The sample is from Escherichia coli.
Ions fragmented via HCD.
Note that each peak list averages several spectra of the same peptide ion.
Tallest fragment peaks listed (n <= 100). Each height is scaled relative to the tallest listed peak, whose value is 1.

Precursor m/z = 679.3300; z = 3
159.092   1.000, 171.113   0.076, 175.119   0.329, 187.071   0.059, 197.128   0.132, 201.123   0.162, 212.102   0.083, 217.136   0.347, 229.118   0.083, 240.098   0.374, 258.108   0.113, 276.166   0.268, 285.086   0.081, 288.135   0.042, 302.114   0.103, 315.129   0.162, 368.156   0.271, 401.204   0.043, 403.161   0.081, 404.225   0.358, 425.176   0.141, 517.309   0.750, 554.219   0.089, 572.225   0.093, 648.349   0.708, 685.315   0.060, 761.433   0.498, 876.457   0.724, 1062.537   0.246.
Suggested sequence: EQQGELTSTWDLMLQTR - secure
Modifications: none
Formula: C86H138N24O31S
Matched intensity: 90%
Bond coverage: 11 of 16
Species: Escherichia coli
Order not fixed by the main ion series: E1-Q2, Q3-E5, T7-T9
Identified fragments: 159.092 = imm W | 175.119 = y1 | 187.071 = GE internal | 201.123 = DL-CO internal | 229.118 = DL internal | 240.098 = b2-H2O | 258.108 = b2 | 276.166 = y2 | 288.135 = TW internal | 302.114 = WD internal | 315.129 = QGE internal | 368.156 = b3-H2O | 401.204 = GELT internal | 403.161 = TWD internal | 404.225 = y3 | 425.176 = b4-H2O | 517.309 = y4 | 554.219 = b5-H2O | 572.225 = b5 | 648.349 = y5 | 685.315 = b6 | 761.433 = y6 | 876.457 = y7 | 1062.537 = y8